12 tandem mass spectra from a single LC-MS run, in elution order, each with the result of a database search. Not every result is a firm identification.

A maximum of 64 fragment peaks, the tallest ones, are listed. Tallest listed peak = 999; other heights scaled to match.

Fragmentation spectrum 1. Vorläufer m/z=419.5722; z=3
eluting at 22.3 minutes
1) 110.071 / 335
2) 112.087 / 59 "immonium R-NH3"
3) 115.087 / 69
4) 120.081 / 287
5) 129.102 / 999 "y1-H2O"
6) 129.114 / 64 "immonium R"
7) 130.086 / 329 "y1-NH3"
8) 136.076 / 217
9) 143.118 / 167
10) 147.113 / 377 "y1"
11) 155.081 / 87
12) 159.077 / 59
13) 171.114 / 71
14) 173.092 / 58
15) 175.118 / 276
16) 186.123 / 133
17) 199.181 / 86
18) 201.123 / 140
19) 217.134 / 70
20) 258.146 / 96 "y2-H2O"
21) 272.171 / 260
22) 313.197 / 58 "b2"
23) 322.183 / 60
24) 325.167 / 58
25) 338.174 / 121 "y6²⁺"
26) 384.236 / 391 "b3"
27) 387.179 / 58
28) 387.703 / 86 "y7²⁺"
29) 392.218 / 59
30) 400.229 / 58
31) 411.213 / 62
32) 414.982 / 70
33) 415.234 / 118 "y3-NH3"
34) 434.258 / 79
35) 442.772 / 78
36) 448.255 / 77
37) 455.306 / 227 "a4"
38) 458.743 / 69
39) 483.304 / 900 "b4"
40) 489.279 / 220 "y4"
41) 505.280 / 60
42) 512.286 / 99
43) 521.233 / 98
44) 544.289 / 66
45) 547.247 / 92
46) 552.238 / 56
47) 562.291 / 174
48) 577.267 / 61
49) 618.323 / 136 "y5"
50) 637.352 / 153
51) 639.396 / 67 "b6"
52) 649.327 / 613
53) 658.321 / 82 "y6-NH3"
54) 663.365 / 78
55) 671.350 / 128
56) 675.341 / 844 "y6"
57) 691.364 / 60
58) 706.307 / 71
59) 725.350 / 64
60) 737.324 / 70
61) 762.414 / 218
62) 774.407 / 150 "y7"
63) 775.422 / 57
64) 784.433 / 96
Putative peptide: [+43.0058]-RIAVVGEGREK
Match confidence: very likely, 85%

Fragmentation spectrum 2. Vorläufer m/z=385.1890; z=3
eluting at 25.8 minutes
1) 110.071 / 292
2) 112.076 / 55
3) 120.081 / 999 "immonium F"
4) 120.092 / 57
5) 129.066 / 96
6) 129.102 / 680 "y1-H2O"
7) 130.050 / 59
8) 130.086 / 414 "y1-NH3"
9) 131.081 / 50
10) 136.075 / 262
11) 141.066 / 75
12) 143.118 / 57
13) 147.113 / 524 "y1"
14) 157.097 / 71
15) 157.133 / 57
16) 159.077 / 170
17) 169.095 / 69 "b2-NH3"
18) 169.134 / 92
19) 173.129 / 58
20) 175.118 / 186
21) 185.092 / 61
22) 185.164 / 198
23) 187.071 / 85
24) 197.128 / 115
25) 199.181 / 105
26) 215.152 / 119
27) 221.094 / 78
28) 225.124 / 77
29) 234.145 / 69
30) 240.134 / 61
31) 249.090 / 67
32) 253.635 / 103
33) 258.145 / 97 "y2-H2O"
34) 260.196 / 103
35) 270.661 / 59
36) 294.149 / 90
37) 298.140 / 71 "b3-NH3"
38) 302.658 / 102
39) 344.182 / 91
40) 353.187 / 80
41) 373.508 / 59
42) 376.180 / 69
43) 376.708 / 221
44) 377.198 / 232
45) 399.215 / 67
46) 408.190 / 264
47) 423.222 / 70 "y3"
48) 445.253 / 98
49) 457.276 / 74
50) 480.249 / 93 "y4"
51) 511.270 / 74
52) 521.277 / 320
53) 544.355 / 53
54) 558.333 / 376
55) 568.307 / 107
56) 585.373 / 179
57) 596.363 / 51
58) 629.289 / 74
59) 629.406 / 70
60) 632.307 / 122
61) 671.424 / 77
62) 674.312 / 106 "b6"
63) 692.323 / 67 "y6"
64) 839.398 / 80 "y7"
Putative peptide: KGEFET[-18.0106]GFEK
Match confidence: toss-up, 55%
Could also be: KGEFE[-18.0106]TGFEK (long shot, 20%); KGEFETGFE[-18.0106]K (long shot, 10%)

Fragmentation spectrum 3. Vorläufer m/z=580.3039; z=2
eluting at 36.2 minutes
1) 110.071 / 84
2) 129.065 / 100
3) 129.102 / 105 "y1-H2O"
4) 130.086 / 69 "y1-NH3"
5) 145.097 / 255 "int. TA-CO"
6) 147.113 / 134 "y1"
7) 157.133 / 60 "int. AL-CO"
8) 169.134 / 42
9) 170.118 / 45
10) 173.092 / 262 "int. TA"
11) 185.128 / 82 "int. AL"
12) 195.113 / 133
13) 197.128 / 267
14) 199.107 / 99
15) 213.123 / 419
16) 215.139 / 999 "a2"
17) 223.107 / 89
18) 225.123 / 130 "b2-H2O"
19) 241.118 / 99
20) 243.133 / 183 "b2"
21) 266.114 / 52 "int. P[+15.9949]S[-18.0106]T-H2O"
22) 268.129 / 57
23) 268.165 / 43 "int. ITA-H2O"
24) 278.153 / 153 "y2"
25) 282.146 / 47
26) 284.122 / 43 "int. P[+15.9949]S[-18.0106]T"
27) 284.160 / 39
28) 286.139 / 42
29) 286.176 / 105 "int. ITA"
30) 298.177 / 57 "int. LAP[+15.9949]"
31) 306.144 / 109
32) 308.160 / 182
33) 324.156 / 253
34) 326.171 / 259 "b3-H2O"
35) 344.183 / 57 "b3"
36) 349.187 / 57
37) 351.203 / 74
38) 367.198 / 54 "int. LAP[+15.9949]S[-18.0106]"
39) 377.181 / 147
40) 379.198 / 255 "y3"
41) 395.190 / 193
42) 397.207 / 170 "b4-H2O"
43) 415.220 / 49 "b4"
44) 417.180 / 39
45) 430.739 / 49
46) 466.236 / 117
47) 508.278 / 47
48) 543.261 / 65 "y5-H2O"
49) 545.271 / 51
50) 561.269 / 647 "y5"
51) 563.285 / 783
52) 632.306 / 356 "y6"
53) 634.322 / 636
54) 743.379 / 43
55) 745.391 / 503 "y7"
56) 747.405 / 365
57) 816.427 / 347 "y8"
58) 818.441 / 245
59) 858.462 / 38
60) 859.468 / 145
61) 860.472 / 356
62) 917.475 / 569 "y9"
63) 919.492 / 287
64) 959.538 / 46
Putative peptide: EITALAP[+15.9949]S[-18.0106]TMK
Match confidence: toss-up, 60%
Could also be: EITALAPST[-18.0106]M[+15.9949]K (long shot, 20%); EITALAPS[-18.0106]TM[+15.9949]K (long shot, 10%)

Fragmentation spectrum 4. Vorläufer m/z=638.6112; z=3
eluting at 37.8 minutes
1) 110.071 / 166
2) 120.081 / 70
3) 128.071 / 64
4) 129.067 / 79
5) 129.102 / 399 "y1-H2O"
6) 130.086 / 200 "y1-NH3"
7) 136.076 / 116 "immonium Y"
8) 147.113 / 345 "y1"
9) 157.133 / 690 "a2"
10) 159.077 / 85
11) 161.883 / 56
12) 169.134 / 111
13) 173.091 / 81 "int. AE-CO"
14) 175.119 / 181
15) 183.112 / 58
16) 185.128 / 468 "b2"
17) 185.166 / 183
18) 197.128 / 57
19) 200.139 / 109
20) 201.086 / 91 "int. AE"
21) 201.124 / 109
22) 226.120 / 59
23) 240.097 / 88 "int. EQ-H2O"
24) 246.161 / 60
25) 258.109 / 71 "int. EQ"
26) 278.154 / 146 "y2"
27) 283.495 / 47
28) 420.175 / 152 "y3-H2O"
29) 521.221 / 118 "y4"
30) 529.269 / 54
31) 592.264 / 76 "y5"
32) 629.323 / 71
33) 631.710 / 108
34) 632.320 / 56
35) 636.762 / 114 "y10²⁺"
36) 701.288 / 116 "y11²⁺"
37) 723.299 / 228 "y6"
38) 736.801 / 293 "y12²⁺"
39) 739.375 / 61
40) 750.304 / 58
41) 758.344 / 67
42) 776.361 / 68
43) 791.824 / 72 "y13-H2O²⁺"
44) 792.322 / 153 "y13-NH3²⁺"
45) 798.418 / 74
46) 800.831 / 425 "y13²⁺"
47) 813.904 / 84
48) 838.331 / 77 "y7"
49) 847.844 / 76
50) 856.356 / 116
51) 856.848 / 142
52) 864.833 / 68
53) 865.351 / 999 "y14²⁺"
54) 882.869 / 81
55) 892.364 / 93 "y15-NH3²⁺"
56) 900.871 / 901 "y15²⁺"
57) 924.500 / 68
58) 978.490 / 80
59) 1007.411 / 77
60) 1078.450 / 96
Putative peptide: LAEQAERYDDMAT[-18.0106]C[+57.0215]MK
Match confidence: very likely, 90%

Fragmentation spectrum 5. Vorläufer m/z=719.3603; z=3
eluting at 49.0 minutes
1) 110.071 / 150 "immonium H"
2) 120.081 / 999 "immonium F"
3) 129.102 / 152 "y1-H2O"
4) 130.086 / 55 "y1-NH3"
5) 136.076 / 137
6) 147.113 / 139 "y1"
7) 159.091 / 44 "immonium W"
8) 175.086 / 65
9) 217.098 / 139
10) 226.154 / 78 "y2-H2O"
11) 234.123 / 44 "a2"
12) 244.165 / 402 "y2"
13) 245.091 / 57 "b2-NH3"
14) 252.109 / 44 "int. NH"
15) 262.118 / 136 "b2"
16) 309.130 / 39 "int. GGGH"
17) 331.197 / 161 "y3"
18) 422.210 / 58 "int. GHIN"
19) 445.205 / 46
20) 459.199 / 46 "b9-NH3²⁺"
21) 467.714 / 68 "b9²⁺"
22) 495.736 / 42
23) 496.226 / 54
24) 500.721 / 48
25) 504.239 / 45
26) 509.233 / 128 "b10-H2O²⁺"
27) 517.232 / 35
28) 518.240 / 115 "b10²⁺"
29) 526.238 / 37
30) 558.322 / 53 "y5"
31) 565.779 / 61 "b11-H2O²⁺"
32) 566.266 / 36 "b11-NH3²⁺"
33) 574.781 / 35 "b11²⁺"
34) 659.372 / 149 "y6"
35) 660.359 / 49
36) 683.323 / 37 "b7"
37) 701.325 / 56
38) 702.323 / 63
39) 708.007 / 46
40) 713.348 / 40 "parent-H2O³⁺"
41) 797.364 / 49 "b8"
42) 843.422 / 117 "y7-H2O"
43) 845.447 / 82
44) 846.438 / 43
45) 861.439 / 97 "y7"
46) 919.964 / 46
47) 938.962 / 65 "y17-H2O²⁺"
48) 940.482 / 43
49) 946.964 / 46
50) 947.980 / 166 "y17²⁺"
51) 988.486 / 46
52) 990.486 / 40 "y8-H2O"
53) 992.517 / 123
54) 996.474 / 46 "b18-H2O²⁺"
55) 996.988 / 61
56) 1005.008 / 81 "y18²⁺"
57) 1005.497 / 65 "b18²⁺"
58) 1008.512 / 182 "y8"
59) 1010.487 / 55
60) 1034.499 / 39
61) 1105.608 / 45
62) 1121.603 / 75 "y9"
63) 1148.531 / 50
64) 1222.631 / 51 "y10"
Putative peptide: FNGGGHINHTIFW[+15.9949]TNLSPK
Match confidence: likely, 75%

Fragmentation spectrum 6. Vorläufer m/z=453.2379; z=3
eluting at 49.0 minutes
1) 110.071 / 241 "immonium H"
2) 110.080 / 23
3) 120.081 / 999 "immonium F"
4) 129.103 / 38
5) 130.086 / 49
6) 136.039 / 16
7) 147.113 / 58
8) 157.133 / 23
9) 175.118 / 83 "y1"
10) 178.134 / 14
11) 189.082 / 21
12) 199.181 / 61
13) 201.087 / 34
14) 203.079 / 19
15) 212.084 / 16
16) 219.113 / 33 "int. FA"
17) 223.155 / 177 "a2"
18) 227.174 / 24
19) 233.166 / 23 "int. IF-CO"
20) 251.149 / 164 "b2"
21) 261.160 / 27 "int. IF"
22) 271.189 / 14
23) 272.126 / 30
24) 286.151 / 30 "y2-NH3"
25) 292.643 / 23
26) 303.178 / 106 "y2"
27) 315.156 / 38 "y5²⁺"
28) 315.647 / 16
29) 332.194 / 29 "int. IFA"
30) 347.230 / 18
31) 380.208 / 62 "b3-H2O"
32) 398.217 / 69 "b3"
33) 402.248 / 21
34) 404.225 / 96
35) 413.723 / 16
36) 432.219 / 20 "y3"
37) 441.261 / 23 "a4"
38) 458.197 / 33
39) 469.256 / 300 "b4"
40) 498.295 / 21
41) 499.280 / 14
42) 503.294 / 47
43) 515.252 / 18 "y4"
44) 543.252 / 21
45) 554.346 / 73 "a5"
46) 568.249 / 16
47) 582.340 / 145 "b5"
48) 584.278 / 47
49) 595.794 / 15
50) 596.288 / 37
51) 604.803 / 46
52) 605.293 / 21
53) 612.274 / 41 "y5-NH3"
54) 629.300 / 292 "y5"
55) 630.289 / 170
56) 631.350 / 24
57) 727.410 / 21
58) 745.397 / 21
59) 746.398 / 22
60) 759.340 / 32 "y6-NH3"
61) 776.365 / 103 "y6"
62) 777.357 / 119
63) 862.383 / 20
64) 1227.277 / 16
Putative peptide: HIFALFNT[-18.0106]EQR
Match confidence: very likely, 90%

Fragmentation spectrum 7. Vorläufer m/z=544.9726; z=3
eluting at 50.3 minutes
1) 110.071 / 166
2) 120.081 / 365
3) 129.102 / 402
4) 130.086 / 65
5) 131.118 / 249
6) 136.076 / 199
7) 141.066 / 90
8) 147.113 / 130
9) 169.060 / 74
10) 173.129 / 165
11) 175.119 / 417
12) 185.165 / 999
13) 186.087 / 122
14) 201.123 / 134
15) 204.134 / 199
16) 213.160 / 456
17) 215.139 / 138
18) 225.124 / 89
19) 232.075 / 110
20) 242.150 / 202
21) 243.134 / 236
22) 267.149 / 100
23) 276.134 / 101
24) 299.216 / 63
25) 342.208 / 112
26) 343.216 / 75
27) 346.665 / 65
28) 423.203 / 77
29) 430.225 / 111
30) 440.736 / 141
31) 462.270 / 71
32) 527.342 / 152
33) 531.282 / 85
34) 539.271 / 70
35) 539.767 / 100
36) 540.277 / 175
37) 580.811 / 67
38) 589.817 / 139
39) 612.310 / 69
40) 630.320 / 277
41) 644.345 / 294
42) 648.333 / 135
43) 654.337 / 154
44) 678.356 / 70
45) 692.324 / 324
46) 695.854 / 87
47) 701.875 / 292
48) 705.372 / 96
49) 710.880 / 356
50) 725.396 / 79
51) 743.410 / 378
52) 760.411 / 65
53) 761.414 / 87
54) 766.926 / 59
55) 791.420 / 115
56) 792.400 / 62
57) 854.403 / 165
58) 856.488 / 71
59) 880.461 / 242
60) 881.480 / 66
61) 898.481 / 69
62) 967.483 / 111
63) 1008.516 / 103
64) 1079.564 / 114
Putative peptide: no reliable match

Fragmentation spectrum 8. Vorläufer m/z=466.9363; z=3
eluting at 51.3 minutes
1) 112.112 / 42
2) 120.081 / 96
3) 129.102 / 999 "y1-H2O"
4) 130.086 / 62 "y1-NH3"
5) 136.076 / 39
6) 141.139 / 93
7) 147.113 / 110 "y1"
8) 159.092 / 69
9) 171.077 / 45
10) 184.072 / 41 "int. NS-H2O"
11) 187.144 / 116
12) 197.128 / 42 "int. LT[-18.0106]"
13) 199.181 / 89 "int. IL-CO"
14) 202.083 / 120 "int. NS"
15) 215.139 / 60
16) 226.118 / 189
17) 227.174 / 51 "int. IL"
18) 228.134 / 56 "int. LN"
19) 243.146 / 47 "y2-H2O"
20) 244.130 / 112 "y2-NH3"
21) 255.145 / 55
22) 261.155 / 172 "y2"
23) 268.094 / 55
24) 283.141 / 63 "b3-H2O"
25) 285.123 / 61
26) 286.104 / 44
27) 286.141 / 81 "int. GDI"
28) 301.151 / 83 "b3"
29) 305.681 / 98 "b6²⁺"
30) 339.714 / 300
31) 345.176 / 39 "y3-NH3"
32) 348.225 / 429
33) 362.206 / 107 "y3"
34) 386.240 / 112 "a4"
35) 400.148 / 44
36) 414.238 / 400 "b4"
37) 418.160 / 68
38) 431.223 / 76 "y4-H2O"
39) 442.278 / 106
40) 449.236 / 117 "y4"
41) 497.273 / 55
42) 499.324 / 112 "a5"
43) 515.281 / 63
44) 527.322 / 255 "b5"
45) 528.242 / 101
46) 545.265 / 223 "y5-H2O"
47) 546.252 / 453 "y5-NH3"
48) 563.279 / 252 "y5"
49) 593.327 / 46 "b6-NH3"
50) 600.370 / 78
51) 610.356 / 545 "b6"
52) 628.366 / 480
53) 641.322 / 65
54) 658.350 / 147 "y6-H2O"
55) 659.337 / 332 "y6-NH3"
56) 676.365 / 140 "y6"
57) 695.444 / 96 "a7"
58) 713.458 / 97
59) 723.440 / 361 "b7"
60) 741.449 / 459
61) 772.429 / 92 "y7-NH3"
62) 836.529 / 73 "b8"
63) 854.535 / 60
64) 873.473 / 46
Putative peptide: KGDILT[-18.0106]LLNSTNK
Match confidence: likely, 65%
Could also be: KGDILTLLNS[-18.0106]TNK (long shot, 10%)

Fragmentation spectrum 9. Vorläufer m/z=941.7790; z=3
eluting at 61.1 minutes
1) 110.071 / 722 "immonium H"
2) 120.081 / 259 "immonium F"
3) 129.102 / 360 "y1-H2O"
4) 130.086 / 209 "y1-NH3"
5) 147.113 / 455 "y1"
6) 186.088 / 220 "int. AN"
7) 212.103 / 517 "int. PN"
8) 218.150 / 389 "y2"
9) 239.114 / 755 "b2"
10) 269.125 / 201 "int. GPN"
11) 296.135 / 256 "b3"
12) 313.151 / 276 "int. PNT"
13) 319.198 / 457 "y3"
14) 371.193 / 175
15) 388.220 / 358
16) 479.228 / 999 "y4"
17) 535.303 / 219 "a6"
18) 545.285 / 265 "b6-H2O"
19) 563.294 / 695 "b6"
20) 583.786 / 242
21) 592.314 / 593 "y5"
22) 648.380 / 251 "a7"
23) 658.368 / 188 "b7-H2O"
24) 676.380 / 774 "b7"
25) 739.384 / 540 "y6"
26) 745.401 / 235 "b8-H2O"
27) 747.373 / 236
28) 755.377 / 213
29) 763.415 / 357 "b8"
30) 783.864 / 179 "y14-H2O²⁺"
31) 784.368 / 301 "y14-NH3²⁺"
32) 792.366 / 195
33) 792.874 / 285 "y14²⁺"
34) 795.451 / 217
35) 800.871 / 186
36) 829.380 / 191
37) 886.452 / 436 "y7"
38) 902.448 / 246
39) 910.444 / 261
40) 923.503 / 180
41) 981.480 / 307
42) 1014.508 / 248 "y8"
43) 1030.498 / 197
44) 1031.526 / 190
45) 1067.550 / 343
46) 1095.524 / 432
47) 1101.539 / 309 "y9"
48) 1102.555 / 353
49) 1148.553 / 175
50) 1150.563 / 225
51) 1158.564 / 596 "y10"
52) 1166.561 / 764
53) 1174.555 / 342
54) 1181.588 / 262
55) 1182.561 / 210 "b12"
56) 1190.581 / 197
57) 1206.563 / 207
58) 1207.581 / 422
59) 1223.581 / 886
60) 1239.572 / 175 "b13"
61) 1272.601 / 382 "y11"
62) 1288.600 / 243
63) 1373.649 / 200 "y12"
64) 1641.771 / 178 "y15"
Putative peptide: HTGPGILSM[+31.9898]ANAGPNTNGSQFFIC[+57.0215]TAK
Match confidence: very likely, 85%

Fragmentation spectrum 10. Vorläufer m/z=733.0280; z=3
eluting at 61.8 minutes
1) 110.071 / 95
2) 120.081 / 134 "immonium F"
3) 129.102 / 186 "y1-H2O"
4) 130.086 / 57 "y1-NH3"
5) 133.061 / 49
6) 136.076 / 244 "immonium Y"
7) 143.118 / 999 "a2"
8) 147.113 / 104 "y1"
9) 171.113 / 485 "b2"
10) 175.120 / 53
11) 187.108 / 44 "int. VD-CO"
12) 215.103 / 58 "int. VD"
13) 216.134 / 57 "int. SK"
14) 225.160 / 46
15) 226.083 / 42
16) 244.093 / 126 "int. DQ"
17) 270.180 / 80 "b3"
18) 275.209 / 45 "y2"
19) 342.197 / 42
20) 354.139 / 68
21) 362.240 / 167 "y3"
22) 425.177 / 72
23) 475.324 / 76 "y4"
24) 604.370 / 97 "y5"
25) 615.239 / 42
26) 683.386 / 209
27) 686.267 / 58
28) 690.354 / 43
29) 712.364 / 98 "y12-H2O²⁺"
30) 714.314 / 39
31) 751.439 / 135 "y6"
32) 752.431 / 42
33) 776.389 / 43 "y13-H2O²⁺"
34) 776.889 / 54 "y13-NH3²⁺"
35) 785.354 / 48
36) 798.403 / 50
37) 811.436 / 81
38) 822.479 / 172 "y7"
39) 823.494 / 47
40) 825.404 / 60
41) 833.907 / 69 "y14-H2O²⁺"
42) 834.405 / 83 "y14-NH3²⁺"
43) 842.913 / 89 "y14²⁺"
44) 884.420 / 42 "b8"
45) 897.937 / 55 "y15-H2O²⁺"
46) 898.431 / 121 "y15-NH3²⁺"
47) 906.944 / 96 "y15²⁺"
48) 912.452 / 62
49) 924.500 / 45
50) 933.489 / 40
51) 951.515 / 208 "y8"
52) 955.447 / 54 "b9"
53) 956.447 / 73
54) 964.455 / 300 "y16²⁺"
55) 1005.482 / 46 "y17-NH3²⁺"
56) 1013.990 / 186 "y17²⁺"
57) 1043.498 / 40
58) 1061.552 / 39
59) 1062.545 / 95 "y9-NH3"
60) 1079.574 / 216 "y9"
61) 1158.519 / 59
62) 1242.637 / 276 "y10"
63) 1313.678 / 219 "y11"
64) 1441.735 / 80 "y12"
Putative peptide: GIVDQS[+27.9949]QQAYQEAFEISKK
Match confidence: very likely, 85%

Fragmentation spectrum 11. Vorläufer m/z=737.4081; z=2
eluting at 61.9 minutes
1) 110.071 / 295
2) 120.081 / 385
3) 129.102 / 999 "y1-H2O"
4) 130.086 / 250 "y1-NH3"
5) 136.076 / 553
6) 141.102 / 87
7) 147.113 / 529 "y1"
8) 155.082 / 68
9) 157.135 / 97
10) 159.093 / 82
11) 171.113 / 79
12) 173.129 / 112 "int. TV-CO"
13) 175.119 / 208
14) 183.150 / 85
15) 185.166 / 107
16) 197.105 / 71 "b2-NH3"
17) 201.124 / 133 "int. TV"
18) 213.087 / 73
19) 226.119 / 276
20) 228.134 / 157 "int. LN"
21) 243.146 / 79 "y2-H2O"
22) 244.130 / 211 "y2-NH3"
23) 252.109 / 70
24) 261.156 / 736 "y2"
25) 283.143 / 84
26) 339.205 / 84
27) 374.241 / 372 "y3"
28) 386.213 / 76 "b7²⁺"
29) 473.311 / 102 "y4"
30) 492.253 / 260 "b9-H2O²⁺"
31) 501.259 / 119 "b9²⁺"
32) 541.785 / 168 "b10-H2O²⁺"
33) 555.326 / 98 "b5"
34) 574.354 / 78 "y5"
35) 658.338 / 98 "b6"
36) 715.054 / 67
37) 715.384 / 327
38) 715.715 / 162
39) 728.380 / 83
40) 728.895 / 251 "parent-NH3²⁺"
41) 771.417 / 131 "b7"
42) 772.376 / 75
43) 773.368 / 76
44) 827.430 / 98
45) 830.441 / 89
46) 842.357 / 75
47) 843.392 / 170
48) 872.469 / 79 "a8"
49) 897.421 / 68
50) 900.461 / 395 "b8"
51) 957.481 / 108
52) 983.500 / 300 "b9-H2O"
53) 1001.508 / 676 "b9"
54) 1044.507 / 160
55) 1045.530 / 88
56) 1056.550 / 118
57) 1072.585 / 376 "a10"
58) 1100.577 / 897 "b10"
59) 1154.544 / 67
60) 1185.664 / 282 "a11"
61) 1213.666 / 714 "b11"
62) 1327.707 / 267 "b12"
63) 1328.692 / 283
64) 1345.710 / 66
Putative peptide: GRLVECLETVLNK
Match confidence: near certain, 98%

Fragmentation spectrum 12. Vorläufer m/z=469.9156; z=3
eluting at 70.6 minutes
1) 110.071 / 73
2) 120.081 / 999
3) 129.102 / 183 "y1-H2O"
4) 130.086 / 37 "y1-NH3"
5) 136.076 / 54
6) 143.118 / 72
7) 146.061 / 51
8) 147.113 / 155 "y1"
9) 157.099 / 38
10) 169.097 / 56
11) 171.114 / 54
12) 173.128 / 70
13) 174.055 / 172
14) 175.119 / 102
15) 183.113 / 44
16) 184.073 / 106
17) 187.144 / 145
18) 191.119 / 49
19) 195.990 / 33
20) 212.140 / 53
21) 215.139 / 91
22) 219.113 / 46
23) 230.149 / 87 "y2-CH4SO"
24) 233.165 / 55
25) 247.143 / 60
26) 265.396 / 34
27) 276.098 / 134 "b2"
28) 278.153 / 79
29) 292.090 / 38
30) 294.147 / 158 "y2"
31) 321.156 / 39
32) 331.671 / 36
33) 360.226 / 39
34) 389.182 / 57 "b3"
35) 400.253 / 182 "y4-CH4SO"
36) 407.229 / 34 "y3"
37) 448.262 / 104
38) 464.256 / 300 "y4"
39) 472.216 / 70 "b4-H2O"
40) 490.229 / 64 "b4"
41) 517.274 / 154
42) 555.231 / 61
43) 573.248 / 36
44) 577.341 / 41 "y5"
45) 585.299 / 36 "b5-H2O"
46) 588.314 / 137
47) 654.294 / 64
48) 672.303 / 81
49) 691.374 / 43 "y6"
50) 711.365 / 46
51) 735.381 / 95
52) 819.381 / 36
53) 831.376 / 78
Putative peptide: GW[+31.9898]LTINNIGIM[+15.9949]K
Match confidence: very likely, 90%

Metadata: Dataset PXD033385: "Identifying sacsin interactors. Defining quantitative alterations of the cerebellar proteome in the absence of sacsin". The study covers Homo sapiens and Mus musculus. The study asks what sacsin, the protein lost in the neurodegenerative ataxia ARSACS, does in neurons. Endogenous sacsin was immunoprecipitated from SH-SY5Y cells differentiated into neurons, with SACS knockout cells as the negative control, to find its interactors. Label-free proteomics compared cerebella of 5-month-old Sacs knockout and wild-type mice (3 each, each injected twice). Sample conditions: strain: C57BL/6; material: cerebellum; genotype: Sacs knockout; extract: whole tissue lysate (8 M urea); method: Orbitrap Exploris 480. Digestion was done with trypsin. Fragmentation = HCD.